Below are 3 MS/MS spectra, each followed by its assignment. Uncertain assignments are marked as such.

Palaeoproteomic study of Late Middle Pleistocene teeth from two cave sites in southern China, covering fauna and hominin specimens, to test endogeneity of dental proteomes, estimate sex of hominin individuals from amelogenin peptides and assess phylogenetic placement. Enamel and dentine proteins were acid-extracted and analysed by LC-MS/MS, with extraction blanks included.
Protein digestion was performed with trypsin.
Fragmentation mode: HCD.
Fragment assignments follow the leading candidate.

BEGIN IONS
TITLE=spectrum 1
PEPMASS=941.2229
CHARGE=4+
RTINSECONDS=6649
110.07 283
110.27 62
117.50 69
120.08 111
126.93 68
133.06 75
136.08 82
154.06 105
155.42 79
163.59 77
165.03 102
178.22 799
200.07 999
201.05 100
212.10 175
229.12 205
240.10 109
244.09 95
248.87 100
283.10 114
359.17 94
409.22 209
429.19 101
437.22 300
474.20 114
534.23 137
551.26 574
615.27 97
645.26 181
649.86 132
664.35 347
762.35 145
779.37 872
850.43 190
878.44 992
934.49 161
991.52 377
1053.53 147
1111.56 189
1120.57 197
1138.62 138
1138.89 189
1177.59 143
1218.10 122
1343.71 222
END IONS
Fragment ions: 133.06 -> y1, 437.22 -> b4, 551.26 -> b5, 664.35 -> b6, 779.37 -> b7, 878.44 -> b8, 991.52 -> b9, 1120.57 -> b10, 1177.59 -> b11, 615.27 -> y6-H2O, 534.23 -> b5-NH3, 762.35 -> b7-NH3, 409.22 -> a4, 212.10 -> internal PN, 229.12 -> internal ID, 244.09 -> internal NE, 359.17 -> internal PNF, 110.07 -> imm. H, 120.08 -> imm. F
Likeliest peptide: LGEHNIDVLEGNEQFINAAKIITHPNFNGNTLDN
ID confidence: 90%

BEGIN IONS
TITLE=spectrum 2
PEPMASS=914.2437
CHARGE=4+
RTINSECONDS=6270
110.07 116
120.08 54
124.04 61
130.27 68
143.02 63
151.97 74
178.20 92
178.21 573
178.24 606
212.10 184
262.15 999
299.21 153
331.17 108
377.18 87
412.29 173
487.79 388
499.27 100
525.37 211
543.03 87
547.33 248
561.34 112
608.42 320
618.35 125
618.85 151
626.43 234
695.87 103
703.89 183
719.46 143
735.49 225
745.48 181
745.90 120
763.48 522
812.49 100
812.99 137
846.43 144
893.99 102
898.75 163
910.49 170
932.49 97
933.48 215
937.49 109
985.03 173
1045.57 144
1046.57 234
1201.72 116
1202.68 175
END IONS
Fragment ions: none made
Likeliest peptide: unassigned

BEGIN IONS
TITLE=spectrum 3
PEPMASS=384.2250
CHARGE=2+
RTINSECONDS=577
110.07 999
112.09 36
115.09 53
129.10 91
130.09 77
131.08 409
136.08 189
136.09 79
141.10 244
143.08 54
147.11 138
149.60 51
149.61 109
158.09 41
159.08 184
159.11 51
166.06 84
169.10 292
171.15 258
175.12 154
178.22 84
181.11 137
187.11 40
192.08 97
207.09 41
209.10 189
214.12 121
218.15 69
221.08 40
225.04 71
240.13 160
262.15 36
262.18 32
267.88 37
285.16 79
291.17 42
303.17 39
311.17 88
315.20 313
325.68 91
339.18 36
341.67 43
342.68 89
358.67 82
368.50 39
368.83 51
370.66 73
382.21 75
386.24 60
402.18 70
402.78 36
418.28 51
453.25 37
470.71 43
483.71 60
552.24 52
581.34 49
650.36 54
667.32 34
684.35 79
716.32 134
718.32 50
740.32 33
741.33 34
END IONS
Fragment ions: 147.11 -> y1, 218.15 -> y2, 315.20 -> y3, 386.24 -> y4, 169.10 -> b2, 240.13 -> b3, 311.17 -> b4, 382.21 -> b5, 453.25 -> b6, 129.10 -> y1-H2O, 130.09 -> y1-NH3, 141.10 -> a2, 214.12 -> internal AAA, 285.16 -> internal AAAA
Likeliest peptide: PAAAAAPAK
ID confidence: 99%